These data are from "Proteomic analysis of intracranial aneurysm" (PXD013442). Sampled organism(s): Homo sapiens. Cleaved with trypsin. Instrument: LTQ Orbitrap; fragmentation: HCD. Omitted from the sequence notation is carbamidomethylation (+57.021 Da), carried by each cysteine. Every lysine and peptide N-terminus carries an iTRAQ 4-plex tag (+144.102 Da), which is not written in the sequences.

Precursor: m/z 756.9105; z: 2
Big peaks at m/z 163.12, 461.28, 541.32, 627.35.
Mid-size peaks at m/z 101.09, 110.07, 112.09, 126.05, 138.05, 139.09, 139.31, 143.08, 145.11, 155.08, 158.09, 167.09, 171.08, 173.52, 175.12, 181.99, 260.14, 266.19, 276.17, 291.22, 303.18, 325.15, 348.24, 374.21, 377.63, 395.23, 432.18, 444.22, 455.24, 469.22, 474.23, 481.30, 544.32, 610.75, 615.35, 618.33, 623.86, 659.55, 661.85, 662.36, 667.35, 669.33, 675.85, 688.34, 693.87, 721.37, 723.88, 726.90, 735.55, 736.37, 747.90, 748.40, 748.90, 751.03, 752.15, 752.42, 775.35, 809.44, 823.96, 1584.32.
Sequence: N[Deamidated]GDKGHAGLAGAR, 99%
Modifications: deamidation on N1 | Chemical formula: C57[13C]6H105N21[15N]2O20 | Monoisotopic mass: 1511.8048 Da | Precursor mass error: +1.1 ppm | Share of listed intensity explained: 44% | Bonds covered: 9 of 12 | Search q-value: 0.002 | Protein: Collagen alpha-2(I) chain (COL1A2, P08123) | Position in protein: 507-519 | Species: Homo sapiens | Measured neutral mass: 1511.806 Da
Labelled peaks:
627.35  y(12)(2+)
541.32  y(10)(2+)
748.40  prec-18(2+) iso1
544.32  y(6)
110.07  imm H
432.18  b(3)
145.11  whole tag
747.90  prec-18(2+)
175.12  y(1)
615.35  y(7)
158.09  y(1)-17
809.44  y(9)
752.42  y(8)
260.14  b(1)
618.33  y(12)-18(2+)
374.21  y(4)
303.18  y(3)
112.09  imm R-17